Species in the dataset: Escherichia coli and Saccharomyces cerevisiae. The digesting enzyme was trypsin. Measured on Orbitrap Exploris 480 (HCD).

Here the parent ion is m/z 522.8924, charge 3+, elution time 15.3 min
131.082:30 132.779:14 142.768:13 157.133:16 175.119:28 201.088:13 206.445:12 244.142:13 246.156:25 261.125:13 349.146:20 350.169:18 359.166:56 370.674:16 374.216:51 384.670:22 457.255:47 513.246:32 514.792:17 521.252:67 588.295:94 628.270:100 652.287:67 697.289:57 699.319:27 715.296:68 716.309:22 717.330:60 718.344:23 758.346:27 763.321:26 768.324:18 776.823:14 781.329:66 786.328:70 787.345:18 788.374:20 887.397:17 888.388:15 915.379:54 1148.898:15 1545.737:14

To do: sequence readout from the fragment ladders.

Precursor (3+) at m/z 522.8924: neutral mass 1565.655 Da.

From the C-terminus, the y series, with water plus one proton (19.018) as its origin:
y1 175.119: +156.101 = R
y2 246.156: +71.037 = A
y3 374.216: +128.060 = Q
y4 521.252: +147.036 = M(+15.99)
y5 652.287: +131.035 = M
y6 781.329: +129.042 = E
MH+ exceeds the last y ion by 785.33, corresponding to residues left unassigned

b ladder (N-terminus first), start = proton (1.007):
b2 244.142: +243.135 = a gap consistent with D + K, or R + S
b3 359.166: +115.024 = D
b5 513.246: +154.080 = a gap consistent with G + P
b6 628.270: +115.024 = D
b7 715.296: +87.026 = S
b8 786.328: +71.032 = A
b9 915.379: +129.051 = E

Sequence with mass gaps: <gap 243.135>D<gap 154.080>DSAEMM(ox)QAR.

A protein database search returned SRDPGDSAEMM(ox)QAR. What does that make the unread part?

SR accounts for the 243.135 gap (calc. 243.133).
PG accounts for the 154.080 gap (calc. 154.074).
Its calculated mass is 1565.656 Da, and the precursor gives 1565.655.

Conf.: 98%
Labelled peaks: b6 628.270; y5-CH4SO 588.295; b8 786.328; b7 715.296; y5 652.287; y4 521.252; y6 781.329; y6-CH4SO 717.330; b7-H2O 697.289; b3 359.166; b9 915.379; y3 374.216; y4-CH4SO 457.255; b5 513.246; y1 175.119; a8 758.346; y6-H2O 763.321; y2 246.156; b8-H2O++ 384.670; y7-CH4SO 788.374; b7-H2O++ 349.146; b8-H2O 768.324; internal-AE 201.088; b2 244.142; y4++ 261.125